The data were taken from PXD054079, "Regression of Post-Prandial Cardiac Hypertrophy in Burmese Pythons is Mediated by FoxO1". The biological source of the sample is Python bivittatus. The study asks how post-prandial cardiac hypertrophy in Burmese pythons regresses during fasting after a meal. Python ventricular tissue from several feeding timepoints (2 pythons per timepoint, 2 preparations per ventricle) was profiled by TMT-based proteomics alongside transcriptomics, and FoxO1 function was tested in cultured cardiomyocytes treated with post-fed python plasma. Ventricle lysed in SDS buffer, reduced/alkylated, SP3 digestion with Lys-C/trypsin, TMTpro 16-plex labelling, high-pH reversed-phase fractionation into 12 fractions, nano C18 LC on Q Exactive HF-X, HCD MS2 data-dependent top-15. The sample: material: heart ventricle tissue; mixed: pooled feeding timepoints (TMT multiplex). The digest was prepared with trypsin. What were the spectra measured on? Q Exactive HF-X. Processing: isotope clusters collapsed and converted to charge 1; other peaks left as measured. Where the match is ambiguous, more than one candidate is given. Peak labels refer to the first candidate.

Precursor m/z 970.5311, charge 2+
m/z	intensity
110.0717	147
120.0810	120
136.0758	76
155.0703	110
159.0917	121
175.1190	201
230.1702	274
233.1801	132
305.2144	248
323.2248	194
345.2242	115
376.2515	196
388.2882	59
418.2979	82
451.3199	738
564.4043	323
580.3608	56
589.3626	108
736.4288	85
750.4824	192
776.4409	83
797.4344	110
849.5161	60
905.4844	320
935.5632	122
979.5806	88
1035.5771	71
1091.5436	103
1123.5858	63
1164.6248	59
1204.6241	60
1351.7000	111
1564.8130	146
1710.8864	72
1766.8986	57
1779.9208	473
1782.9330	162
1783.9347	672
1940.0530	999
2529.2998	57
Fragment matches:
* 175.12 = y1 +R
* 776.44 = y7
* 905.48 = y8 +E
* 1091.54 = y10 +AD
* 1204.62 = y11 +I
* 1351.70 = y12 +F
* 1564.81 = y15 +GGV
* 376.25 = b1 +(tmtpro)-A
* 589.36 = b4 +GGV
* 736.43 = b5 +F
* 849.52 = b6 +I
* 1035.58 = b8 +AD
* 1164.62 = b9 +E
* 1940.05 = precursor
* 120.08 = imm(F)
* 305.21 = cleaved tag
Proposed peptide: (tmtpro)-AGGVFIADEIQVGFGR (0.90)
Mods: a TMTpro tag on the N-terminus | Elemental formula: C82[13C]7H139N21[15N]2O25 | Matched intensity: 40% | Cleavages seen: 7 of 15 | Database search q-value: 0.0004 | Protein: 5-phosphohydroxy-L-lysine phospho-lyase (LOC103068075, A0A9F3QSN5) | Residues: 239-254 | Species: Python bivittatus